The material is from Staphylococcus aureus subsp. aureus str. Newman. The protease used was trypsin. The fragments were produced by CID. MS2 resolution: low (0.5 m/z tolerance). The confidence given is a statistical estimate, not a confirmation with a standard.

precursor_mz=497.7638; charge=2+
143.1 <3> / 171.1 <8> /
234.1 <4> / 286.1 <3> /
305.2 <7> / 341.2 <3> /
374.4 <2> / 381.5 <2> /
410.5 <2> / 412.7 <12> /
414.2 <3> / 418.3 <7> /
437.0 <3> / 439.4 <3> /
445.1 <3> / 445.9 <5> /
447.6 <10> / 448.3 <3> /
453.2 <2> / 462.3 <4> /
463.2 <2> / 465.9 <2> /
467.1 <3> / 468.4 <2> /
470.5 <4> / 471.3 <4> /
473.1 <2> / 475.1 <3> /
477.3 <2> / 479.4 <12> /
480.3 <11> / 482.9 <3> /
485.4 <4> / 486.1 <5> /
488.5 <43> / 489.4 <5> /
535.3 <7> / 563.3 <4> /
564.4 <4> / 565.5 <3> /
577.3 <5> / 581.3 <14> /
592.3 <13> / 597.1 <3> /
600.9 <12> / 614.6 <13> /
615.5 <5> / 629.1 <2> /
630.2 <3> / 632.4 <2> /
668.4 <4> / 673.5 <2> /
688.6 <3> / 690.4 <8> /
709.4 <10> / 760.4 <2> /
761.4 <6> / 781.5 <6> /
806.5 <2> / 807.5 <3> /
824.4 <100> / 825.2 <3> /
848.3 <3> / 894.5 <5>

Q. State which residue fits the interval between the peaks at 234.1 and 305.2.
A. Between the peaks lies a gap of 71.1, matching alanine (A), for which the residue mass is 71.0.

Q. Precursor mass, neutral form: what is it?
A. 993.513 Da [(m/z − 1.00728) × 2].

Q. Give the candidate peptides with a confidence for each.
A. AVDQYLASK
Match confidence: 0.99

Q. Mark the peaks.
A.
a2	143.1
b2	171.1
y2	234.1
b3	286.1
y3	305.2
y7 2+	412.7
b4	414.2
y4	418.3
y8 2+	462.3
prec-H2O 2+	488.5
y5-H2O	563.3
b5	577.3
y5	581.3
b6	690.4
y6	709.4
b7	761.4
y7-H2O	806.5
y7-NH3	807.5
y7	824.4

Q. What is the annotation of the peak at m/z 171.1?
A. m/z 171.1 is assigned as b2, that is, the first 2 residues (AV), charge 1+.

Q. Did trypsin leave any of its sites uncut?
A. No site was missed.

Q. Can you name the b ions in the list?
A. b2, b3, b4, b5, b6 and b7.

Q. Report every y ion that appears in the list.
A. y2, y3, y4, y5, y6, y7 and y8.